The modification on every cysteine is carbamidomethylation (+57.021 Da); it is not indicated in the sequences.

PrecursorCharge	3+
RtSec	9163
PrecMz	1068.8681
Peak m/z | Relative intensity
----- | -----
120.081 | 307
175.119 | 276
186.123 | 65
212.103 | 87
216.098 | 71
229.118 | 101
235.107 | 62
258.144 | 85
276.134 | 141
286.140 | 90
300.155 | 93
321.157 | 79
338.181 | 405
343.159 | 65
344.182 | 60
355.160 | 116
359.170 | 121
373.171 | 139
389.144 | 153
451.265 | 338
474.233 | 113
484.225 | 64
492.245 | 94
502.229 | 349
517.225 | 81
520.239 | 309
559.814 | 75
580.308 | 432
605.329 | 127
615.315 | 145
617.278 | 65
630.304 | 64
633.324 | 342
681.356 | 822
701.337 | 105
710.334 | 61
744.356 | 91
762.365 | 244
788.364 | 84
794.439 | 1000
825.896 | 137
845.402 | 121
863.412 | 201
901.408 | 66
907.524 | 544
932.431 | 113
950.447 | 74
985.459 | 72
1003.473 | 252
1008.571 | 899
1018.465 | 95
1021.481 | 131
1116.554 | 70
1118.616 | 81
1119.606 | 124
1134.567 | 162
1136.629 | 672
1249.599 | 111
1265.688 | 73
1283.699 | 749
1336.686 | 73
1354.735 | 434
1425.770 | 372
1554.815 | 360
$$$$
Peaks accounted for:
- 175.119: y1
- 338.181: y2
- 451.265: y3
- 580.308: y4
- 681.356: y5
- 794.439: y6
- 907.524: y7
- 1008.571: y8
- 1136.629: y9
- 1283.699: y10
- 1354.735: y11
- 1425.770: y12
- 1554.815: y13
- 286.140: b3
- 373.171: b4
- 520.239: b5
- 633.324: b6
- 762.365: b7
- 863.412: b8
- 950.447: b9
- 1021.481: b10
- 1134.567: b11
- 1249.599: b12
- 321.157: y2-17
- 1118.616: y9-18
- 1119.606: y9-17
- 559.814: y9-18(2+)
- 1265.688: y10-18
- 355.160: b4-18
- 502.229: b5-18
- 615.315: b6-18
- 744.356: b7-18
- 845.402: b8-18
- 932.431: b9-18
- 1003.473: b10-18
- 1116.554: b11-18
- 258.144: a3
- 492.245: a5
- 605.329: a6
- 216.098: internal TN
- 229.118: internal LD
- 235.107: internal SF
- 276.134: internal FQ
- 300.155: internal ALD
- 343.159: internal NVE
- 344.182: internal IET
- 120.081: imm. F
Best hit: N[Deamidated]GLSFIETSALDSTNVEAAFQTILTEIYR
Confidence: 0.99
Chemical formula: C142H222N34O50
Monoisotopic mass: 3203.5874 Da
Matched intensity: 89%
Bond coverage: 23 of 28
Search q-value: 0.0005

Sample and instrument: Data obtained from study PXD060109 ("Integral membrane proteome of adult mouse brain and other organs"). Sample source (organism): Mus musculus. Proteins were subjected to digestion with trypsin.